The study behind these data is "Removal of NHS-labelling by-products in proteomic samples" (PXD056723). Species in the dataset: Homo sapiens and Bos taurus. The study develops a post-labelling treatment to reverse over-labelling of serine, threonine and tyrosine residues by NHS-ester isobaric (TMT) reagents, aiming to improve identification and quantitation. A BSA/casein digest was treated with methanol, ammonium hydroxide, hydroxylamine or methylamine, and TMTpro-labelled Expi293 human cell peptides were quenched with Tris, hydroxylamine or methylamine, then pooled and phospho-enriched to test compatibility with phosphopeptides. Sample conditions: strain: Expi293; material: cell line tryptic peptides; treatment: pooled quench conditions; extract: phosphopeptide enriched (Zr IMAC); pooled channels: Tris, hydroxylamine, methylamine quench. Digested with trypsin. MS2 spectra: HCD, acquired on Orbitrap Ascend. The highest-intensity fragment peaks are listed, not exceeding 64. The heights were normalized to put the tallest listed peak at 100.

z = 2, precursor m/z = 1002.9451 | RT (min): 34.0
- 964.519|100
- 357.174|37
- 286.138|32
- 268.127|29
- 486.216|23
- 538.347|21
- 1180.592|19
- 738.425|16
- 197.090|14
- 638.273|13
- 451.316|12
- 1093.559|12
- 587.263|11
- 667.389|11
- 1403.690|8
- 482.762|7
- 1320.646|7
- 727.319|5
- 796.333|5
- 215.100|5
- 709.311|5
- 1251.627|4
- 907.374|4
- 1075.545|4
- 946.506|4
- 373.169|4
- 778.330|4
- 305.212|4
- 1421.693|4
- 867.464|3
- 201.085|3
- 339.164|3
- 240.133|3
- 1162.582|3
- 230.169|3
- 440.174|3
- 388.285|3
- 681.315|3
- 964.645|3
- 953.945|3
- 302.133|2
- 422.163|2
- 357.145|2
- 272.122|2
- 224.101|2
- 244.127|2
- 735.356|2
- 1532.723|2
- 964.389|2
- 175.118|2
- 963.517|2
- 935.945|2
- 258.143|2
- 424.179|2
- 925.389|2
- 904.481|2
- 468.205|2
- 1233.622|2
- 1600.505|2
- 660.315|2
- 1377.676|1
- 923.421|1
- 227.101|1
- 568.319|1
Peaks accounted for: 964.519 y6 | 357.174 b4 | 286.138 b3 | 268.127 b3-H2O | 486.216 b5 | 538.347 y2 | 1180.592 y8 | 738.425 y4 | 197.090 b2-H2O | 451.316 y1 | 1093.559 y7 | 587.263 b6 | 667.389 y3 | 1320.646 y10-H3PO4 | 727.319 b8-H3PO4 | 215.100 b2 | 1251.627 y9 | 1075.545 y7-H2O | 946.506 y6-H2O | 373.169 int. TAAE | 305.212 whole tag | 1421.693 y11-H3PO4 | 867.464 y5 | 201.085 int. AE | 339.164 b4-H2O | 1162.582 y8-H2O | 302.133 int. AET | 272.122 int. AAE | 244.127 int. TAA | 258.143 a3 | 468.205 b5-H2O | 1233.622 y9-H2O | 227.101 int. EP
Top candidate: (+42.01)-ATAAETS(+79.97)ASEPEAESK(+304.21)
ID confidence: high
PTMs: acetylation on the N-terminus, phosphorylation on S7 and a TMTpro tag on K16
Monoisotopic mass: 2003.8897 Da
Precursor error: -7.0 ppm
Intensity explained: 81%
Protein: Spliceosome associated factor 3, U4/U6 recycling protein (SART3, Q15020)
Taxon: Homo sapiens
Neutral mass: 2003.876 Da
Residues the ladder does not order: A1-T2